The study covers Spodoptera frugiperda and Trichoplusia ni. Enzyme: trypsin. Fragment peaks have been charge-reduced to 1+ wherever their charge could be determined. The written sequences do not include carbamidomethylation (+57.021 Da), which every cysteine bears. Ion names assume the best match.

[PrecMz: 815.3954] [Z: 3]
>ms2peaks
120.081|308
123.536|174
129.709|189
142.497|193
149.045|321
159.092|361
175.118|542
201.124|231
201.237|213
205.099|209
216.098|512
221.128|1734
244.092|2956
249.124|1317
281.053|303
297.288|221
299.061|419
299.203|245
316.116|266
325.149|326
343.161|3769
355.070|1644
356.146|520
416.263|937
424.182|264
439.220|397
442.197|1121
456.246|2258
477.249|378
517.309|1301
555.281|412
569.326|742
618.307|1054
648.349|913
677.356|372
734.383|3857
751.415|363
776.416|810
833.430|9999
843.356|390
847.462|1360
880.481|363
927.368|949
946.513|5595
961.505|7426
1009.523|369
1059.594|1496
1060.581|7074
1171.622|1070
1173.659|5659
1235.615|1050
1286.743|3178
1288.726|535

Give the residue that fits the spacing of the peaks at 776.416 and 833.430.
Difference 57.014, in line with glycine (G) (residue mass 57.021).

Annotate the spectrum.
y1 +R (175.118), y4 +GAI (416.263), y5 +T (517.309), y6 +M (648.349), y7 +Q (776.416), y8 +G (833.430), y9 +I (946.513), y10 +L (1059.594), y12 +TQ (1288.726), b3 +AED (316.116), b8 (843.356), b9-NH3 (927.368), internal NEV-H2O (325.149), internal NEV (343.161), internal PDTQ (442.197), internal PDTQL (555.281)

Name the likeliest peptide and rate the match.
1. AEDANNEVTPDTQLIGQMTGAIR, 99%